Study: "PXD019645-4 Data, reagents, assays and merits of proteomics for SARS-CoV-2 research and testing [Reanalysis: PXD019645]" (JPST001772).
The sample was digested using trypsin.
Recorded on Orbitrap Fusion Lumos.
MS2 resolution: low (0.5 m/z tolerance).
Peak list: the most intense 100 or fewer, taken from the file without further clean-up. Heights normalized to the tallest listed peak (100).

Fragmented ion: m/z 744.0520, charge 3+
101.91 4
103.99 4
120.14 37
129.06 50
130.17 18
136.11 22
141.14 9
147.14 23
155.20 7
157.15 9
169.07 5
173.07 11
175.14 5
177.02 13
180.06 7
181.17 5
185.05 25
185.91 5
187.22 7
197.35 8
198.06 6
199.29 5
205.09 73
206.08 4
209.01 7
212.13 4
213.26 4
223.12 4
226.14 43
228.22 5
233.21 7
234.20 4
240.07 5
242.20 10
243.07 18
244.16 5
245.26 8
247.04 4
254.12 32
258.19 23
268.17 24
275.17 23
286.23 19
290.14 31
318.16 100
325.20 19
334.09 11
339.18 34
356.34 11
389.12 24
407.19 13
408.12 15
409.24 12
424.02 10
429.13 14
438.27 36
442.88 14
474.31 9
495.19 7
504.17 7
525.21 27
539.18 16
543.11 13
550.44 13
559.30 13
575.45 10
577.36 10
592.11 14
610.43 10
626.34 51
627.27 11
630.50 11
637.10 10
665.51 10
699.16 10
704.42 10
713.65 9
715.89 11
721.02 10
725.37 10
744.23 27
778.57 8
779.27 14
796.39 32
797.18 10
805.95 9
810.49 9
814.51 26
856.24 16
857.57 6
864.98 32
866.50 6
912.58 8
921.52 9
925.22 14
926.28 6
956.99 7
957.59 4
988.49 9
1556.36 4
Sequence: M[+15.9949]GLALTALNKFEEAVTSYQK
Assignment confidence: 99%
Competing matches: n/a
Modified residues: oxidation on M1
Chemical formula: C99H160N24O32S
Mass error: -0.4 ppm
Bonds covered: 13 of 19
Identified fragments: b3 (318.16), b2 (205.09), y5 (626.34), y1-18 (129.06), F immonium (120.14), y3 (438.27), y15^2 (864.98), y7 (796.39), a3 (290.14), y4 (525.21), y14^2 (814.51), b4 (389.12), y2 (275.17), y2-17 (258.19), y1 (147.14), Y immonium (136.11), a2 (177.02), y5 13C (627.27), y11^2 (665.51), y6 (725.37), a5 (474.31), y16^2 (921.52), y16-18^2 (912.58), y17^2 (956.99)